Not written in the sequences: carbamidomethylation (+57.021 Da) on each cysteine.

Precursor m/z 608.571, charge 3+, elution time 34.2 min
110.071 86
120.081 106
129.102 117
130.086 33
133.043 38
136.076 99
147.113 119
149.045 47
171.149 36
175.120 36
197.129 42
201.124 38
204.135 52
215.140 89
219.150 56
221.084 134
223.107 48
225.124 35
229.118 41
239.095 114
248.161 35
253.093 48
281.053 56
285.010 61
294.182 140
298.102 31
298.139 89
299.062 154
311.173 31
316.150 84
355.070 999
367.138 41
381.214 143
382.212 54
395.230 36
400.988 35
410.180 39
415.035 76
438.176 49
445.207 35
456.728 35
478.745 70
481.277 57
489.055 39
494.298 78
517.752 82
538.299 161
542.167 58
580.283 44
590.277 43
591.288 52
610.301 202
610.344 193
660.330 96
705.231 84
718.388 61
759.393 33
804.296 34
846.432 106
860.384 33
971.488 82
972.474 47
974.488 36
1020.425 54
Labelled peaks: 147.113 y1; 204.135 y2; 860.384 y7; 1020.425 y8; 298.102 b2; 542.167 b4; 705.231 b5; 804.296 b6; 129.102 y1-H2O; 130.086 y1-NH3; 316.150 y3-NH3; 110.071 Imm-H; 133.043 Imm-C(cam); 136.076 Imm-Y
Best hit: HCEDYVCSYNYEGK (strong)
Modifications: only the fixed ones
Elemental formula: C77H106N20O28S2
Monoisotopic mass: 1822.6927 Da
Intensity explained: 17%
Bond coverage: 7 of 13
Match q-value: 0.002
Protein's organism: Homo sapiens
Measured neutral mass: 1822.691 Da
Order not shown by the fragments: H1-C2, E3-D4, S8-E12

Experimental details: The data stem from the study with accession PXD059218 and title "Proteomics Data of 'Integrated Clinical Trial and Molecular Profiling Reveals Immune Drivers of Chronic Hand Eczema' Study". Species sampled: Homo sapiens. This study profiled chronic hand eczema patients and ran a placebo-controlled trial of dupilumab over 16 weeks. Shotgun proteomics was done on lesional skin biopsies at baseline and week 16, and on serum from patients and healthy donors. Experimental condition: material: skin. Digestion enzyme: trypsin. Instrument and fragmentation method: Orbitrap Exploris 480, HCD.